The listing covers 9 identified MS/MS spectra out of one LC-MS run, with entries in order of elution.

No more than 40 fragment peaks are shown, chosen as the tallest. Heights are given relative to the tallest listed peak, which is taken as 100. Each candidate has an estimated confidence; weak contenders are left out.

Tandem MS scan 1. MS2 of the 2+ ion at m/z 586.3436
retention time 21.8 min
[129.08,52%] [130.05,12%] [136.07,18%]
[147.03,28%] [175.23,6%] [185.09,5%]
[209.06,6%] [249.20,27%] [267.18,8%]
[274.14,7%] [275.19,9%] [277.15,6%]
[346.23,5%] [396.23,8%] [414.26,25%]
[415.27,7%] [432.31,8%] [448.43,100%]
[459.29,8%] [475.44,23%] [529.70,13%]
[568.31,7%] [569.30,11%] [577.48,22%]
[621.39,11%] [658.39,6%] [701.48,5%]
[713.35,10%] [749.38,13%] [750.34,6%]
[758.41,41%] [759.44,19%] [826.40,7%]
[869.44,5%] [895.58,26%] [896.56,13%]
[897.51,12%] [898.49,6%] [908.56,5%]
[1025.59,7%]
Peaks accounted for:
y8++ 448.43
y1-H2O 129.08
y7 758.41
y1 147.03
a2 249.20
y8 895.58
b3 414.26
parent-H2O++ 577.48
y7 13C 759.44
immonium Y 136.07
y8 13C 896.56
y9++ 529.70
b8 897.51
b6 713.35
y2 275.19
y4 459.29
b3-H2O 396.23
b9 1025.59
b3 13C 415.27
b7 826.40
b8 13C 898.49
b2 277.15
y6 701.48
a8 869.44
y3 346.23
Rank 1: LYHGLELAKK - almost certain, 99%

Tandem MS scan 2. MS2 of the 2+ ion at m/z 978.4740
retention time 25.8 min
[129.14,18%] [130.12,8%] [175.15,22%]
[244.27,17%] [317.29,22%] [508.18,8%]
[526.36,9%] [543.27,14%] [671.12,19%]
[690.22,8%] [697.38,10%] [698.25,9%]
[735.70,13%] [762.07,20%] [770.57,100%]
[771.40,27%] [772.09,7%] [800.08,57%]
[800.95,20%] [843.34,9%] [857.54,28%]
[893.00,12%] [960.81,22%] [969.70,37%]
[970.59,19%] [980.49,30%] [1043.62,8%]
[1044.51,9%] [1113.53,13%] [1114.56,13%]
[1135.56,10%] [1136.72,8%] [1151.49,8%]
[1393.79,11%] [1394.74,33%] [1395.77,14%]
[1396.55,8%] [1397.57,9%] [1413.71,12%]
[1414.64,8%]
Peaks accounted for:
y17++ 800.08
y18++ 857.54
y3 317.29
y1 175.15
y15++ 671.12
y5 543.27
y16++ 735.70
y13 1113.53
b15 1413.71
b7 843.34
b10 1044.51
y5-NH3 526.36
b15 13C 1414.64
Rank 1: LEDEEARGSGGAGALPEAAR - almost certain, 99%

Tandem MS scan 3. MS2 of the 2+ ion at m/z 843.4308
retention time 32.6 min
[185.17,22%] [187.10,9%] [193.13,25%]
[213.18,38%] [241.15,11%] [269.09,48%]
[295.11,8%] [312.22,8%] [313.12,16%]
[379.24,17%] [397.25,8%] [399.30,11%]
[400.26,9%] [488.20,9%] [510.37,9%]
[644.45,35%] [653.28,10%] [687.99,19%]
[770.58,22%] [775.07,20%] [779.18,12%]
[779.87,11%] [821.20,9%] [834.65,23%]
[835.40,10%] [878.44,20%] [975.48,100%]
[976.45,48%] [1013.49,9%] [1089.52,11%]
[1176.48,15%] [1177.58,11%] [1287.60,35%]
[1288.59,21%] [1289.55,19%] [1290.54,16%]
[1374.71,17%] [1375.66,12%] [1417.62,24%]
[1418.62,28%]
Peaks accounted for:
y10 975.48
y10 13C 976.45
b2 213.18
y13 1287.60
y13++ 644.45
parent-H2O++ 834.65
a2 185.17
y13 13C 1288.59
y9 878.44
y14++ 687.99
y14 1374.71
y14 13C 1375.66
b4 399.30
y11 1089.52
parent-NH3++ 835.40
y6 653.28
y10++ 488.20
b3 312.22
Rank 1: VLVSPTNPPGATSSCQK - highly likely, 90%

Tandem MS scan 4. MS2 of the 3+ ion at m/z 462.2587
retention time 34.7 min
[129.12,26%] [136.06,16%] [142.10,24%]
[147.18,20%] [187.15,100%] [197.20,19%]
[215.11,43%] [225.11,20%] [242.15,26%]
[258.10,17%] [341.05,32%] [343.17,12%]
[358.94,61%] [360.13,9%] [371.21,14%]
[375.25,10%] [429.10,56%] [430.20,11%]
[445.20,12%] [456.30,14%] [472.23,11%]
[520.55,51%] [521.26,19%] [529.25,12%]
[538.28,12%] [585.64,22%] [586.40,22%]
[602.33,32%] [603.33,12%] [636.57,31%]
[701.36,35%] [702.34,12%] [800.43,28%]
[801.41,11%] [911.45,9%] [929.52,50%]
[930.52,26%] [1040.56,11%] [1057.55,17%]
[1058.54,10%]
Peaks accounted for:
a2 187.15
y8 929.52
b2 215.11
y6 701.36
y5 602.33
y11++ 636.57
y7 800.43
y1-H2O 129.12
y8 13C 930.52
y10++ 585.64
y1 147.18
b2-H2O 197.20
y4++ or y2-NH3 258.10
y9 1057.55
b4 456.30
y9++ 529.25
y6 13C 702.34
y5 13C 603.33
y7 13C 801.41
y9-NH3 1040.56
y9 13C 1058.54
y8-H2O 911.45
Rank 1: ITLQEVVSHCKK - highly likely, 90%

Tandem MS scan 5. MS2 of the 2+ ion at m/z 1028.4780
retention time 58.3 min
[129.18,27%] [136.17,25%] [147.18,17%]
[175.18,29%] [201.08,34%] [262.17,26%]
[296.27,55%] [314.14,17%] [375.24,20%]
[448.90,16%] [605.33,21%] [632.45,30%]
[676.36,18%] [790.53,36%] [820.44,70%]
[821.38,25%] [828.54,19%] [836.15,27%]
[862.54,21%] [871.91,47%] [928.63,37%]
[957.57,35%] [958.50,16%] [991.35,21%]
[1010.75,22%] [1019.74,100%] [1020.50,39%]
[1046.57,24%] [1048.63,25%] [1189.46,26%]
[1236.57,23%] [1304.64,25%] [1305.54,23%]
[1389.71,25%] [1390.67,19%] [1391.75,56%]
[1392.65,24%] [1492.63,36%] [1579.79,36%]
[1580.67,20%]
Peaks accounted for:
parent-H2O++ 1019.74
y8 820.44
y13 1391.75
b3-H2O 296.27
y16++ 871.91
y17++ 928.63
y15 1579.79
y14 1492.63
y15++ 790.53
y9 957.57
b2 201.08
y6 632.45
y1 175.18
y11 1189.46
y2 262.17
immonium Y 136.17
y12 1304.64
y8 13C 821.38
y13 13C 1392.65
b11 1236.57
y12 13C 1305.54
y15 13C 1580.67
y3 375.24
b3 314.14
y9 13C 958.50
Rank 1: LSIYSTSDCEHGMASVISR - highly likely, 90%

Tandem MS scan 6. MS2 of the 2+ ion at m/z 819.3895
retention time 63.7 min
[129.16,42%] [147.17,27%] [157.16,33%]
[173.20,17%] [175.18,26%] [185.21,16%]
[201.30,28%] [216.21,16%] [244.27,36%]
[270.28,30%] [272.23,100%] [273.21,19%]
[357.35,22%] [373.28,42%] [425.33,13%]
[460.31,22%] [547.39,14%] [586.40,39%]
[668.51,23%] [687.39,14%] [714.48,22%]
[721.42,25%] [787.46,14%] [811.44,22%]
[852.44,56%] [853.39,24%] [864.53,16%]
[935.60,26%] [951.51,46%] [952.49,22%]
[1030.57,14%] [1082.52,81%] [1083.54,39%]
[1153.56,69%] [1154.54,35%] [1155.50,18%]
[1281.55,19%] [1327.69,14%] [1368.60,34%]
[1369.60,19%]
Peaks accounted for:
y10 1082.52
y11 1153.56
y8 852.44
y9 951.51
y3 373.28
a2 129.16
y10 13C 1083.54
y11 13C 1154.54
y13 1368.60
b2 157.16
b3 270.28
y1 147.17
y7 721.42
y8 13C 853.39
b4 357.35
y4 460.31
y9 13C 952.49
y12 1281.55
y13 13C 1369.60
b7 687.39
y5 547.39
Rank 1: GVLSQAMVMCASSPEK - highly likely, 90%

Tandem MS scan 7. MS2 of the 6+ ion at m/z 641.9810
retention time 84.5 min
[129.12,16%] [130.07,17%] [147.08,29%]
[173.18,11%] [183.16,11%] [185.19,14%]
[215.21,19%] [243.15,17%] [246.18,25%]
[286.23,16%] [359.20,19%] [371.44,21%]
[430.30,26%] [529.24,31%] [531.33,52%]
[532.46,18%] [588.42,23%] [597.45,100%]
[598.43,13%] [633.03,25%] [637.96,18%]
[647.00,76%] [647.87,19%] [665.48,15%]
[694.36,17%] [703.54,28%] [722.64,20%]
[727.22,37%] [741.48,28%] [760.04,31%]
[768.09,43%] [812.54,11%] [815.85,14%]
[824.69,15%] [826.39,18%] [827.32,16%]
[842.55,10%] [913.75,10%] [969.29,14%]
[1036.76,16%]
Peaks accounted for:
b10++ 597.45
b11++ 647.00
y5 531.33
b13++ 768.09
b6 727.22
b4 529.24
y1 147.08
b12++ 703.54
y7 741.48
y4 430.30
y2 246.18
y11++ or b10-H2O++ 588.42
y7++ 371.44
y3 359.20
b7 826.39
y5 13C 532.46
y1-NH3 130.07
y1-H2O 129.12
b14++ 824.69
y8 812.54
Rank 1: EQRDPTVHDDVLELEMDELNRHECMAPLTALVK - highly likely, 90%

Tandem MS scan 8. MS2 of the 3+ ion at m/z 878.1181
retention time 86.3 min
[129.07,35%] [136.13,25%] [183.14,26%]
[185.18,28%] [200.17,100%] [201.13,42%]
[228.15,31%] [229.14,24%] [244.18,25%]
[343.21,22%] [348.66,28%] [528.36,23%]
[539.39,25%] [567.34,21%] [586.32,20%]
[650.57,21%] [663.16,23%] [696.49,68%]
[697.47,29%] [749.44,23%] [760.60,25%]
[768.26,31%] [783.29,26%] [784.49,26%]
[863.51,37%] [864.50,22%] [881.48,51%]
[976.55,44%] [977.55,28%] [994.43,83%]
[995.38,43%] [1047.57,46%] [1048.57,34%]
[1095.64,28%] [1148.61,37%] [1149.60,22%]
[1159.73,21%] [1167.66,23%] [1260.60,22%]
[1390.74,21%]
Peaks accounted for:
b19++ or b9 994.43
b8 881.48
y10 1047.57
y9 976.55
y8 863.51
y11 1148.61
y1-H2O 129.07
y10 13C 1048.57
b7 768.26
b10 1095.64
b15-H2O++ 784.49
y15-H2O++ 760.60
b2 244.18
y7 749.44
y11 13C 1149.60
y8 13C 864.50
y3-H2O 343.21
y14 1390.74
b12++ 650.57
Rank 1: NERPDGVLLTFGGQTALNCGVELTK - highly likely, 90%

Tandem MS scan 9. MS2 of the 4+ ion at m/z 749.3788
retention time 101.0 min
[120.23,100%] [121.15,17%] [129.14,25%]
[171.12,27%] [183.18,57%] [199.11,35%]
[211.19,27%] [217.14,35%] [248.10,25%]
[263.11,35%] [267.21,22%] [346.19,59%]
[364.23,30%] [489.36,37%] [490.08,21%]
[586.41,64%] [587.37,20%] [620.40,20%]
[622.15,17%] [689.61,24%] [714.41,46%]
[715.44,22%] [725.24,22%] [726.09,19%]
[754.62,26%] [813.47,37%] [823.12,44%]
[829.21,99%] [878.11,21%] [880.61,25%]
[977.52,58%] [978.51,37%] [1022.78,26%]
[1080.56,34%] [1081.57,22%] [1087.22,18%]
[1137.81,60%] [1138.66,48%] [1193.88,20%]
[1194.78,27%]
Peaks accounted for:
immonium F 120.23
y22+++ 829.21
y20++ 1137.81
b3-H2O 346.19
y8 977.52
y8 13C 978.51
y8++ 489.36
b2 217.14
b2-H2O 199.11
y9 1080.56
b3 364.23
y18++ 1022.78
y1-H2O 129.14
y7 or y15++ 880.61
y9 13C 1081.57
y19+++ 725.24
y4++ 267.21
y23+++ 878.11
y5 620.40
y10 or y21++ 1193.88
y19++ 1087.22
Rank 1: ESFFPLTEGNLHTIQSLCPFLSKEEK - highly likely, 90%

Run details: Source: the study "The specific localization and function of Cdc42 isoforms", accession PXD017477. The origin of the sample is Homo sapiens. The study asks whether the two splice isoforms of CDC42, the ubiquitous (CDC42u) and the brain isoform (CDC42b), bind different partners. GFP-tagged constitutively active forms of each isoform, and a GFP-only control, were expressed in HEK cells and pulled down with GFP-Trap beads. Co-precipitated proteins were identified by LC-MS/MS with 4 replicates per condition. GFP-Trap pull-down from transfected HEK cell lysates, on-bead trypsin/LysC digestion, C18 StageTip desalting; nanoLC C18 50 cm, 100 min gradient, Orbitrap Fusion with HCD and ion-trap MS/MS; Sequest HT/Proteome Discoverer search results (.msf). Experimental condition: strain: HEK; material: cell lysate; extract: GFP-Trap immunoprecipitation, on-bead trypsin/LysC digest; time: 2 days after transfection. The peptides result from digestion with trypsin. Note that the data were acquired on Orbitrap Fusion with HCD fragmentation. Fragment masses are of low resolution, good to about 0.5 m/z.